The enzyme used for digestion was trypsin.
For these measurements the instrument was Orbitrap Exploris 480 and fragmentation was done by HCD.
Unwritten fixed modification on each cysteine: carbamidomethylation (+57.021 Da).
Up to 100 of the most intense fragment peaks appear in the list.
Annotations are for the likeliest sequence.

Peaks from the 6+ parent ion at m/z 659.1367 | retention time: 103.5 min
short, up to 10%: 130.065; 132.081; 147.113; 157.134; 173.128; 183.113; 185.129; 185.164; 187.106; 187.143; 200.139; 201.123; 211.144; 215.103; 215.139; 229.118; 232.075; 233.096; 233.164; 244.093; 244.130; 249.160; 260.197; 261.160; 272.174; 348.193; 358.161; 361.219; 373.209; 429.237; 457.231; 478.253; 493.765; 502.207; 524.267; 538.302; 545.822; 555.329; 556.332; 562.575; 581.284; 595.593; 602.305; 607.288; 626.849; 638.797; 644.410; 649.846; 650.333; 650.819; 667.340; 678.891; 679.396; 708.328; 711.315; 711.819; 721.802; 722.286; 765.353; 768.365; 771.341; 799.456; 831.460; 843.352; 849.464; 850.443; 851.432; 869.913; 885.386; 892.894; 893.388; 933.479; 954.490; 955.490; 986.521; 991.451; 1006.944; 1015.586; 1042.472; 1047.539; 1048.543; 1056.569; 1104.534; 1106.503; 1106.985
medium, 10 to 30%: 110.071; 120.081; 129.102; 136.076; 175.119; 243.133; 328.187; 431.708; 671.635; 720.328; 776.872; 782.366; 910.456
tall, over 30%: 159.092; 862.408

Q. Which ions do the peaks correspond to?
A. 175.119 y1, 538.302 y4, 667.340 y5, 782.366 y6, 910.456 y7, 1047.539 y8, 524.267 y8++, 581.284 y9++, 638.797 y10++, 720.328 y11++, 776.872 y12++, 869.913 y13++, 244.130 b3, 843.352 b15++, 562.575 b15+++, 892.894 b16++, 595.593 b16+++, 1006.944 b18++, 671.635 b18+++, 1042.472 b19++, 1106.503 b20++, 765.353 y6-NH3, 711.315 y11-H2O++, 711.819 y11-NH3++, 768.365 y12-NH3++, 328.187 int. DVL, 110.071 imm H, 136.076 imm Y, 159.092 imm W, 893.388 b16++ M+1, 1048.543 y8 M+1

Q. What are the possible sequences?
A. SGVMSEKDHMVTMHDVLDAQWLYDNHKDESYLR (prob. 99%)

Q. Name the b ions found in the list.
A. b3, b15, b16, b18, b19 and b20.

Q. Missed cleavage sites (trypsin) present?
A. 2, on the C-terminal side of K7 and K27.